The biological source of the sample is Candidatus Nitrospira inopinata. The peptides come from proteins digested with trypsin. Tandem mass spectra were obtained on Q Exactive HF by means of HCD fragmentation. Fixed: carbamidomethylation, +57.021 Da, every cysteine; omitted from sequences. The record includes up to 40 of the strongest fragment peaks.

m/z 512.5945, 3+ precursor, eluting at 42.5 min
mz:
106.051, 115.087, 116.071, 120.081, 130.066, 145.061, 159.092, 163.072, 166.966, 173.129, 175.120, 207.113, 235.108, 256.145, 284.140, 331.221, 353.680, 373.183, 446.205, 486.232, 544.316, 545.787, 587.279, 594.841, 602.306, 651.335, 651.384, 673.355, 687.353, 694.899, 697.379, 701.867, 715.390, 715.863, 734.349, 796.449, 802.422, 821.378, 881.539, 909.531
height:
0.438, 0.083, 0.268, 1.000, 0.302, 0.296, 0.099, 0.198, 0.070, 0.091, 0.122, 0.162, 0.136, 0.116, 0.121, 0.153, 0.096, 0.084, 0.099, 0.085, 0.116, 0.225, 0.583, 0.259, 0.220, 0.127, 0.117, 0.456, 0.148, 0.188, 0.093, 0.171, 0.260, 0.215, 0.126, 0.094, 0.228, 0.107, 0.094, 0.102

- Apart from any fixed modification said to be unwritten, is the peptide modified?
  No, none to report.

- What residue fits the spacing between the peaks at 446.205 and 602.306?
  The match is arginine (R): gap 156.101, residue mass 156.101.

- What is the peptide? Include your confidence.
  TDRVDFSLRPWGS (very high, 99%)

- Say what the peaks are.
    106.051 y1
  163.072 y2
  446.205 y4
  602.306 y5
  715.390 y6
  802.422 y7
  373.183 b3
  587.279 b5
  734.349 b6
  821.378 b7
  545.787 b9(2+)
  687.353 b11(2+)
  715.863 b12(2+)
  145.061 y2-H2O
  697.379 y6-H2O
  207.113 internal-FS-CO
  235.108 internal-FS
  256.145 internal-PW-CO
  284.140 internal-PW
  486.232 internal-DRVD
  120.081 F immonium
  159.092 W immonium

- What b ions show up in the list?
  b3, b5, b6, b7, b9, b11 and b12.

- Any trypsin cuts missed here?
  1 found, after R3.

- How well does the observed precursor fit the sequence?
  The theoretical m/z is 512.5916, which gives an error of +5.7 ppm.

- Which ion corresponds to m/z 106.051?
  Identity of m/z 106.051: y1 - the last residue (S), charge 1+.